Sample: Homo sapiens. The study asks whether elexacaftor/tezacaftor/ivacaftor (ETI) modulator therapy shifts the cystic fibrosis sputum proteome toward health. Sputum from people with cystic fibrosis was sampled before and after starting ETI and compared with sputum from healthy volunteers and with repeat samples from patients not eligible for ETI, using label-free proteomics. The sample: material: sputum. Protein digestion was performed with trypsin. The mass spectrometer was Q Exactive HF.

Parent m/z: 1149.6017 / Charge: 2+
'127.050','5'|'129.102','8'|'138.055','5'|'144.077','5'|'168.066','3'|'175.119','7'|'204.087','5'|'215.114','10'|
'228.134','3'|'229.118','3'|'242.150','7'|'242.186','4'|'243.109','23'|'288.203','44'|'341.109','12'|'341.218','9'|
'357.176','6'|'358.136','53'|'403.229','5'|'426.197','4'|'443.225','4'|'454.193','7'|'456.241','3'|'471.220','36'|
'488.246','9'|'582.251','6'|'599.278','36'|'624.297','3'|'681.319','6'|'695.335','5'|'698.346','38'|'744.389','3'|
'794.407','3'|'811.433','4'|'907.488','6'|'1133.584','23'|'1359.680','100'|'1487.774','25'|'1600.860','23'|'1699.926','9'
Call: [Carbamidomethyl]-NADLQVLKPEPELVYEDLR (more likely than not)
Precursor neutral mass: 2297.189 Da
Peak identities:
a1: 144.08
y1: 175.12
a2: 215.11
internal QV: 228.13
internal DL: 229.12
internal LQ: 242.15
internal LK: 242.19
b2: 243.11
y2: 288.20
b3-NH3: 341.11
internal LQV: 341.22
internal DLQ: 357.18
b3: 358.14
y3: 403.23
a4: 443.23
b4-NH3: 454.19
internal DLQV: 456.24
b4: 471.22
b5-NH3: 582.25
b5: 599.28
b6-NH3: 681.32
y5: 695.34
b6: 698.35
y12^2: 744.39
y6: 794.41
b7: 811.43
y7: 907.49
y9: 1133.58
y11: 1359.68
y12: 1487.77
y13: 1600.86
y14: 1699.93